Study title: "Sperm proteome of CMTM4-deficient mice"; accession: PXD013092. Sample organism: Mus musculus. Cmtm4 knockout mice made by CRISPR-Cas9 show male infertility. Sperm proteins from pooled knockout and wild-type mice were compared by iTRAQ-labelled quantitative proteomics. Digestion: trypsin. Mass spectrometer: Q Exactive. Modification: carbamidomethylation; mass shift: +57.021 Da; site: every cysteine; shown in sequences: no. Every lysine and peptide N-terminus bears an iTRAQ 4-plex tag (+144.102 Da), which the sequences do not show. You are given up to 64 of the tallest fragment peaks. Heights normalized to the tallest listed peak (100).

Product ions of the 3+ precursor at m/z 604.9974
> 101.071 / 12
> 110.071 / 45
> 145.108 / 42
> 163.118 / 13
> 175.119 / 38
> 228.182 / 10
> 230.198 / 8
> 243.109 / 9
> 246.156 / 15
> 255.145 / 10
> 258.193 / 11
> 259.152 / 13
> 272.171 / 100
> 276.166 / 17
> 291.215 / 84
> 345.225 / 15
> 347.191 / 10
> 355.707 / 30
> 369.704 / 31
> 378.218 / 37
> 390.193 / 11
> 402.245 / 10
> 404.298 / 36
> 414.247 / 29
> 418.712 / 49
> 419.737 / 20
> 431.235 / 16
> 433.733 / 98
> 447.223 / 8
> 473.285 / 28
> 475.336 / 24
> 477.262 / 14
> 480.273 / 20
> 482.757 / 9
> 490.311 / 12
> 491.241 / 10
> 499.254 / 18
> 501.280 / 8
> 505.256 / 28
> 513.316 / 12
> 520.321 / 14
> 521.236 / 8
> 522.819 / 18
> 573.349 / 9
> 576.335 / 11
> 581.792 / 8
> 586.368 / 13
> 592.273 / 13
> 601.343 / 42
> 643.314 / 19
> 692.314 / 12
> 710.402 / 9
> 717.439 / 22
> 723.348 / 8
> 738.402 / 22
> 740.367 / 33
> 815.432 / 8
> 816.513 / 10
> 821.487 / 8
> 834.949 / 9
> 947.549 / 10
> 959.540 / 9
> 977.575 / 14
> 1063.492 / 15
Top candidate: TVQQHQMVNQALK [highly likely, 90%]
PTMs: only the fixed ones | Formula: C72[13C]6H133N23[15N]2O22S | Cleavages seen: 11 of 12 | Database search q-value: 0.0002 | Protein match: BolA-like protein 3 (Bola3, Q8CEI1)
Fragment assignments:
101.07 → Q immonium
110.07 → H immonium
145.11 → whole tag
246.16 → b1
291.22 → y1
345.23 → b2
369.70 → b5^2
404.30 → y2
433.73 → b6^2
473.29 → b3
475.34 → y3
499.25 → b7^2
573.35 → a4
586.37 → y4-NH3
601.34 → b4
710.40 → a5
717.44 → y5
738.40 → b5
816.51 → y6
947.55 → y7